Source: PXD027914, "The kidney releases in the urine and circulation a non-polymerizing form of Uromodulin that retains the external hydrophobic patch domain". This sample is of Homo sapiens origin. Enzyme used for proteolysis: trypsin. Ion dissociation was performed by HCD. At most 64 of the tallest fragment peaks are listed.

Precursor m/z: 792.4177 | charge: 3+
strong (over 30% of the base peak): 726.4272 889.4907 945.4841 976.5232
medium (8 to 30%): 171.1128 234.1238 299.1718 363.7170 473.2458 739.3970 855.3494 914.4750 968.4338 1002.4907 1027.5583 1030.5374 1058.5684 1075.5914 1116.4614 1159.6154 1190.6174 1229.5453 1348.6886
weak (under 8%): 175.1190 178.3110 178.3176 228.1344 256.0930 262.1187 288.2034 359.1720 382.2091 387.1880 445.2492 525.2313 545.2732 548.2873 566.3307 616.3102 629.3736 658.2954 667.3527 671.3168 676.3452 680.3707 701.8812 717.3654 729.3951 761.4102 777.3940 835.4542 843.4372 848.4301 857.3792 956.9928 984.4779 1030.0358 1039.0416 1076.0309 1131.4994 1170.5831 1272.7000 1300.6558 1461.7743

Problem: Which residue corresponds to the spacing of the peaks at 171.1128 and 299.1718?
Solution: A gap of 128.0590 fits glutamine (Q), residue mass 128.0586.

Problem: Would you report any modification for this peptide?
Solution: Yes, the peptide bears deamidation on N13.

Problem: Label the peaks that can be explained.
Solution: 175.12: y1, 288.20: y2, 629.37: y5, 726.43: y6, 363.72: y6^2, 889.49: y7, 445.25: y7^2, 976.52: y8, 1075.59: y9, 1190.62: y10, 1348.69: y12, 1461.77: y13, 1039.04: y19^2, 171.11: b2, 299.17: b3, 566.33: b6, 680.37: b7, 843.44: b8, 914.48: b9, 1027.56: b10, 1300.66: b13, 1058.57: y9-NH3, 1030.04: y19-H2O^2, 1030.54: y19-NH3^2, 228.13: internal-IN, 382.21: internal-PGIN, 387.19: internal-LGTN(deam), 545.27: internal-PGINY, 616.31: internal-PGINYA

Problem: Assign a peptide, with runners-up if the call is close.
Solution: VAQPGINYALGTN(deam)VSYPNNLLR
Probability correct: 0.99

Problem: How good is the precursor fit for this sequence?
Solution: The m/z should be 792.4166 in theory, so the error is +1.3 ppm.

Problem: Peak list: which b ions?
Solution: b2, b3, b6, b7, b8, b9, b10 and b13.